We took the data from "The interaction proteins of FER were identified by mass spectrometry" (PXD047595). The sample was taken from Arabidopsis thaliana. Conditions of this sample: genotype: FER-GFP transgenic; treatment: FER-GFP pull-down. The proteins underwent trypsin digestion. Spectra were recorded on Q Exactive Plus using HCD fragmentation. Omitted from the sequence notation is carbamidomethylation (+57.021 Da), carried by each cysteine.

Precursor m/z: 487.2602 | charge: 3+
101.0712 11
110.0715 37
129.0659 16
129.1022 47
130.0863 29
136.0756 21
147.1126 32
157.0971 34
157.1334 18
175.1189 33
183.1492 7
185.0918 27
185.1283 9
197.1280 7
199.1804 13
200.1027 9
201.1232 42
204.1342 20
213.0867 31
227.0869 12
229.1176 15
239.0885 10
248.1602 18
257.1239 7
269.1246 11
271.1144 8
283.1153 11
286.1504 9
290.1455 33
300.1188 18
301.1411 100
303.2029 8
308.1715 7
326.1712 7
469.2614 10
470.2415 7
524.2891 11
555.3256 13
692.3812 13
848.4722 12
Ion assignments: 101.07 [Q immonium] | 110.07 [H immonium] | 129.10 [y1-H2O] | 130.09 [y1-NH3] | 147.11 [y1] | 157.10 [a2] | 185.09 [b2] | 248.16 [y2] | 257.12 [AQG internal] | 300.12 [b3] | 308.17 [GHL internal] | 326.17 [PDI internal] | 524.29 [y10^2+] | 555.33 [y5] | 692.38 [y6] | 848.47 [y8]
Assignment: SPDIAQGVHGHLTK (firm)
PTMs: none
Theoretical neutral mass: 1458.7579 Da
Mass error: +0.6 ppm
Cleavages seen: 8 of 13